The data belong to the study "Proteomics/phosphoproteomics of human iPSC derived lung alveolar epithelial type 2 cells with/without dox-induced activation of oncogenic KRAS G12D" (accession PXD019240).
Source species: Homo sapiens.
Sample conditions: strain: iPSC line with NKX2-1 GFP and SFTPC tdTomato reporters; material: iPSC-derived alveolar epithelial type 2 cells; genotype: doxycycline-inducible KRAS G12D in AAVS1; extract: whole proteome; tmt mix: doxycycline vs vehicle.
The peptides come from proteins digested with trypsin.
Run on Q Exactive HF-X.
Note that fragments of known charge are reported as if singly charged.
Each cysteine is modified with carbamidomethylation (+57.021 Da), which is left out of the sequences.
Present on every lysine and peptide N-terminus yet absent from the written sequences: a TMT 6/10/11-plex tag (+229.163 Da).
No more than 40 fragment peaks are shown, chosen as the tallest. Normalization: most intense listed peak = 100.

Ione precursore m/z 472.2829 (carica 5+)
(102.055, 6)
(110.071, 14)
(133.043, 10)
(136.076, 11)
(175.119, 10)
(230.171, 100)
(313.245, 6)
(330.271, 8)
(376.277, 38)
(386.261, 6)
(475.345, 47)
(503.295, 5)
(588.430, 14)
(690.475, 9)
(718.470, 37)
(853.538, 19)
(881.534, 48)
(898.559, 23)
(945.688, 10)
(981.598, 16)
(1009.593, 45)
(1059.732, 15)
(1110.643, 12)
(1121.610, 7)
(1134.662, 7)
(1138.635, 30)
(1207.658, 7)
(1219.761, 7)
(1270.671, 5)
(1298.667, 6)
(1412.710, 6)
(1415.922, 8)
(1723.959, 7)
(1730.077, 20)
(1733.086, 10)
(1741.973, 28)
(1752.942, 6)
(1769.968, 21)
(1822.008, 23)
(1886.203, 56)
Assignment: MKYQECNKIVK [very strong]
PTMs: only the fixed ones
Formula: C94[13C]16H185N21[15N]4O26S2
Share of listed intensity explained: 73%
Backbone bonds with an ion: 9 of 10
Protein match: Serine/threonine-protein phosphatase 5 (PPP5C, P53041)
Protein positions: 134-144
Protein's organism: Homo sapiens
Neutral mass: 2356.378 Da
Annotation: {"y1": 376.28, "y2": 475.35, "y3": 588.43, "y4": 945.69, "y5": 1059.73, "y6": 1219.76, "b2": 718.47, "b3": 881.53, "b4": 1009.59, "b5": 1138.64, "b6": 1298.67, "b7": 1412.71, "b8": 1769.97, "b5-17": 1121.61, "b8-17": 1752.94, "a2": 690.48, "a3": 853.54, "a4": 981.60, "a5": 1110.64, "a6": 1270.67, "a8": 1741.97, "Imm-E": 102.06, "Imm-C(cam)": 133.04, "Imm-Y": 136.08, "cleaved tag": 230.17}